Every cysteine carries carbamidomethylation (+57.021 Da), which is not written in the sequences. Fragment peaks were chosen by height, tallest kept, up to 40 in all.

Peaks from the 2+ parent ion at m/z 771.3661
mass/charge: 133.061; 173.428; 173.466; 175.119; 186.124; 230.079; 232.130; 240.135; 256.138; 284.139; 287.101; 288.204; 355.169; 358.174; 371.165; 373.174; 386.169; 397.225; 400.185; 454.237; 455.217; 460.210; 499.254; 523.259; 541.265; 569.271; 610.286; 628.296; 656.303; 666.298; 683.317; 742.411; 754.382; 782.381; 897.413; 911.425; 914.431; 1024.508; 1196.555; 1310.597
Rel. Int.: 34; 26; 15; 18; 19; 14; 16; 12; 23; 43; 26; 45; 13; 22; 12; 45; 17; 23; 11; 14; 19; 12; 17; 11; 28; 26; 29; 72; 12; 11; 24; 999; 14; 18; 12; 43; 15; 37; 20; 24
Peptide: KEDPASPWLGDNVN
Confidence in the match: 99%
Modifications: none
Calculated mass: 1540.7158 Da
Cleavages seen: 8 of 13
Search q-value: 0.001
Source protein: Major outer membrane protein (HMPREF0397_1003, D5RCR8)
Residues: 77-90
Taxon: Fusobacterium nucleatum
Annotated peaks: y1+ at 133.061 | y2+ at 232.130 | y8+ at 914.431 | b3+ at 373.174 | b5+ at 541.265 | b6+ at 628.296 | b8+ at 911.425 | b9+ at 1024.508 | b11+ at 1196.555 | b12+ at 1310.597 | y8-NH3+ at 897.413 | b2-H2O+ at 240.135 | b5-H2O+ at 523.259 | b6-H2O+ at 610.286 | int(GDN) at 287.101 | int(GDNV) at 386.169 | int(PWL) at 397.225 | int(LGDN) at 400.185 | int(PWLGD) at 569.271 | int(PWLGDN) at 683.317

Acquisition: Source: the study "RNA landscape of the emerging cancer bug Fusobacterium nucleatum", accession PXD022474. Sample origin: Fusobacterium nucleatum subsp. nucleatum ATCC 23726. Digestion was done with trypsin. The peptide ions were fragmented by HCD; the mass spectrometer was Orbitrap Fusion.